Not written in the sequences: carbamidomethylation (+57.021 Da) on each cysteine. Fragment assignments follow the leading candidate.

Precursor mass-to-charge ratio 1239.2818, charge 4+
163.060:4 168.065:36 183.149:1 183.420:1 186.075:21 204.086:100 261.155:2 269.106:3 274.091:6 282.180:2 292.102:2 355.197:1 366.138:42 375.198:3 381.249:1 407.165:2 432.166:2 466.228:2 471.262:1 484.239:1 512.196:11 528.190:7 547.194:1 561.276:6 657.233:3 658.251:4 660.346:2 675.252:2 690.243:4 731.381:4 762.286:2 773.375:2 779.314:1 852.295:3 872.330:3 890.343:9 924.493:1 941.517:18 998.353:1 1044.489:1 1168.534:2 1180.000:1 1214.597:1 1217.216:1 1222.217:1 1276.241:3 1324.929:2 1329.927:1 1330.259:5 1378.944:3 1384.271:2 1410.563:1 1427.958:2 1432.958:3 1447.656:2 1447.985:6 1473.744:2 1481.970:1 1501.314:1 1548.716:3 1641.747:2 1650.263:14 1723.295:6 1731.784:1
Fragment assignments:
261.155: y3 +GGK
375.198: y4 +N
561.276: y5 +W
660.346: y6 +V
731.381: y7 +A
941.517: y9 +PI
471.262: y9++
1473.744: y14
269.106: b2 +MH
432.166: b3 +Y
547.194: b4 +D
675.252: b5 +Q
762.286: b6 +S
890.343: b7 +Q
1410.563: b11
924.493: y9-NH3
872.330: b7-H2O
168.065: HexNAc-2H2O
186.075: HexNAc-H2O
204.086: HexNAc
274.091: NeuAc-H2O
292.102: NeuAc
366.138: HexHexNAc
512.196: HexHexNAcFuc
528.190: Hex2HexNAc
657.233: HexHexNAcNeuAc
1222.217: Y3+++
1276.241: Y4+++
1330.259: Y5+++
1548.716: Y0++
1650.263: Y1++
1723.295: Y1+Fuc++
282.180: internal PIA
381.249: internal VPIA
Putative peptide: MHYDQSQPPYYN(HexNAc3Hex5Fuc1NeuAc1)VTAM(ox)NVPIAVWNGGK at M+1 (90%)
Chemical formula: C210H318N40O93S2
Share of listed intensity explained: 85%
Bond coverage: 14 of 26
Neutral mass: 4953.098 Da (M+1 peak)
Residues whose order the peaks leave open: M1-H2, P8-Y11, N12-V13, T14-V18, P19-I20, G25-K27

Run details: Digestion: trypsin. Acquired with HCD fragmentation.